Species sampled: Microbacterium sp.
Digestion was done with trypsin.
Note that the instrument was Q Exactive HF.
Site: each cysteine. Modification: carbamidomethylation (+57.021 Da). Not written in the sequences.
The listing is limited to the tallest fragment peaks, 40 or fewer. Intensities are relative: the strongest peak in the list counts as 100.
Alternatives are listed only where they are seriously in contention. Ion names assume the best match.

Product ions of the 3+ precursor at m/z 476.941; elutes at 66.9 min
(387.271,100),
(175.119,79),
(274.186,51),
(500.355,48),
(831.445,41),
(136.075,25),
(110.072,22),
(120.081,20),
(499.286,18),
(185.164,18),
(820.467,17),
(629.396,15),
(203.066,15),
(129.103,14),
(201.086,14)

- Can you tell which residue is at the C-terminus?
  Residue: arginine (R).

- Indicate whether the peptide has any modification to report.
  No, nothing to report.

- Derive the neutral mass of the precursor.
  Taking the proton mass 1.00728 off the m/z and then multiplying by 3 gives 1427.801 Da.

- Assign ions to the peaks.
  * 175.12 = y1
* 274.19 = y2
* 387.27 = y3
* 500.36 = y4
* 629.40 = y5
* 499.29 = b5
* 201.09 = internal-EA
* 203.07 = internal-SD

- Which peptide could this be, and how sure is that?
  GKLEAVSDEILVR (0.98)